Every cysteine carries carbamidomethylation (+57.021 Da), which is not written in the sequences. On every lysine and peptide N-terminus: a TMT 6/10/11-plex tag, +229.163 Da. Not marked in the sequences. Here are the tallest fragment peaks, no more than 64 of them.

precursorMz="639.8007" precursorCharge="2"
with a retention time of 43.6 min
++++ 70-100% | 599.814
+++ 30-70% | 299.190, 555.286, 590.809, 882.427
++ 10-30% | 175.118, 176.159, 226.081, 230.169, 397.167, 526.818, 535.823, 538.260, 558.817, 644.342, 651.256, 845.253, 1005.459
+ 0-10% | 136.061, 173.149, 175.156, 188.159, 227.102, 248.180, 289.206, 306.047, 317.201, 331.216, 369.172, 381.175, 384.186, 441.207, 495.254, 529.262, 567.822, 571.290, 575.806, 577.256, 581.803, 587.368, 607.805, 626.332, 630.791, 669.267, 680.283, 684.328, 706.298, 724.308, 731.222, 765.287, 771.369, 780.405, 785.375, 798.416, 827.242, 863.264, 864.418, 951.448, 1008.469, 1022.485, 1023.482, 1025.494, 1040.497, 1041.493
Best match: S[Phospho]PTEPGPER, probability 99%
Monoisotopic mass: 1277.5856 Da
Backbone bonds with an ion: 5 of 8
From protein: Wee1-like protein kinase (WEE1, P30291)
Position in protein: 67-75
Taxon: Homo sapiens
Precursor neutral mass: 1277.587 Da
Ion assignments: 175.118: y1, 230.169: cleaved tag, 369.172: a1, 381.175: internal EPGP, 384.186: y3-NH3, 397.167: b1, 441.207: y4-NH3, 538.260: y5-NH3, 555.286: y5, 577.256: b3-H2O, 590.809: parent-H3PO4++, 626.332: b4-H3PO4, 630.791: parent-H2O++, 684.328: y6, 706.298: b4-H2O, 724.308: b4, 780.405: b6-H3PO4, 785.375: y7, 864.418: y8-H2O, 882.427: y8

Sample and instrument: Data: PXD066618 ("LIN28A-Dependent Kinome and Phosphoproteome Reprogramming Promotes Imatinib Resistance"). The origin of the sample is Homo sapiens. The study compares the proteome and phosphoproteome of the K562 chronic myeloid leukemia cell line with an imatinib-resistant derivative (ImR), cultured with or without imatinib, to find mediators of tyrosine kinase inhibitor resistance. Further TMT plexes compare ImR cells with LIN28A shRNA knockdown against scrambled control, and K562 cells overexpressing LIN28A against empty vector. Each run is a high-pH fraction of one multiplexed TMT-11plex pool, so conditions are mixed within each run. Sample details: material: cells; medium: IMDM with GlutaMAX and 10% fetal bovine serum; extract: pSer/pThr phosphopeptides (Ti4+-IMAC). Digestion protease: trypsin. Measured on Q Exactive Plus (HCD).